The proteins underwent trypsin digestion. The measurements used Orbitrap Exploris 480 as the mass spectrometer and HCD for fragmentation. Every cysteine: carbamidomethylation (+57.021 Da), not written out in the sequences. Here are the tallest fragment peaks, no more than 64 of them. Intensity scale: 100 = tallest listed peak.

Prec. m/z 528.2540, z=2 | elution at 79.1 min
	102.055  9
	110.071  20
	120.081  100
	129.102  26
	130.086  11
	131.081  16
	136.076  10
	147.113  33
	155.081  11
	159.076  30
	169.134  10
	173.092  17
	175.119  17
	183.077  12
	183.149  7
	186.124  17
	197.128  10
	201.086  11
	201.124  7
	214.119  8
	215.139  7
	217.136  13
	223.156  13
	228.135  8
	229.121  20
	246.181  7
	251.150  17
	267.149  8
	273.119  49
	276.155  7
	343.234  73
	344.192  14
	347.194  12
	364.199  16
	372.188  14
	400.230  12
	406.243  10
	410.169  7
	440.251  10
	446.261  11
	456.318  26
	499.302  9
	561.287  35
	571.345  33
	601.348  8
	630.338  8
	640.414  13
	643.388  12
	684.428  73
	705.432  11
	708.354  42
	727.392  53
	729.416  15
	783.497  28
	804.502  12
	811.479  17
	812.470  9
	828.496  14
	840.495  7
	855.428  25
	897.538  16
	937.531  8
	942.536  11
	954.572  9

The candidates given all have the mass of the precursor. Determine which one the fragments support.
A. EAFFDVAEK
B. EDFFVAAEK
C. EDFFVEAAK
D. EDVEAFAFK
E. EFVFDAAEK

EAFFDVAEK, candidate A.

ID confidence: 99%
Annotation:
  102.055 a1
  120.081 immonium F
  129.102 y1-H2O
  130.086 y1-NH3
  147.113 y1
  173.092 a2
  183.077 b2-H2O
  201.086 b2
  276.155 y2
  347.194 y3
  410.169 internal FFD
  446.261 y4
  561.287 y5
  708.354 y6
  855.428 y7
Further peaks fit a co-eluting peptide: TGNVLDIPVK/2 at m/z 528.31, with b2 159.076, y2 246.181, b3 273.119, y3 343.234, b4 372.188, y4 456.318, y5 571.345, y6 684.428, y7 783.497, y8 897.538